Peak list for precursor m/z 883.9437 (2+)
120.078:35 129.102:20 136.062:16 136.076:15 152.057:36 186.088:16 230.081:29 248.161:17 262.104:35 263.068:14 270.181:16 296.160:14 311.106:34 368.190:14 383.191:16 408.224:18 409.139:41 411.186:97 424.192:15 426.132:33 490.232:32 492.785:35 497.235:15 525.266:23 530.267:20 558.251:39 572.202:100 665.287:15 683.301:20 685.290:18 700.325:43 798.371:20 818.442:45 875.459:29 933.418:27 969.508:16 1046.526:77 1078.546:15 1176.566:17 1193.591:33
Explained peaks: 262.104 = y2, 409.139 = y3, 572.202 = y4, 685.290 = y5, 798.371 = y6, 186.088 = b2, 700.325 = b7, 969.508 = b10, 497.235 = b5-H2O, 683.301 = b7-NH3, 270.181 = int(IGV), 424.192 = int(IYM[Oxidation]), 426.132 = int(YM[Oxidation]D), 136.076 = immonium Y
Top candidate: NAESLNAIGVLIYM[Oxidation]DQ
Confidence: fairly high, 90%
Formula: C76H123N19O27S | Bonds covered: 7 of 15 | Protein: Transferrin receptor protein 1 (TFRC, P02786) | Observed mass: 1765.873 Da | Order not fixed by the main ion series: N1-A2, E3-A7, I8-V10, D15-Q16

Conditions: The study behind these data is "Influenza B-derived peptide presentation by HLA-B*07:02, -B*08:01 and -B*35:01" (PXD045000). The sample was taken from Homo sapiens. Cryomilled cell lysis, HLA-I immunoaffinity purification with W6/32, acid elution, RP-HPLC fractionation pooled into 9 pools, iRT peptides spiked; DDA LC-MS/MS on Q Exactive Plus. Sample details: strain: C1R.B*35:01; material: B-lymphoblastoid cells; genotype: transfected with HLA-B*35:01; treatment: uninfected; extract: HLA class I peptides immunopurified with W6/32 antibody; fraction: pool 2. The workflow contained no protease digestion step.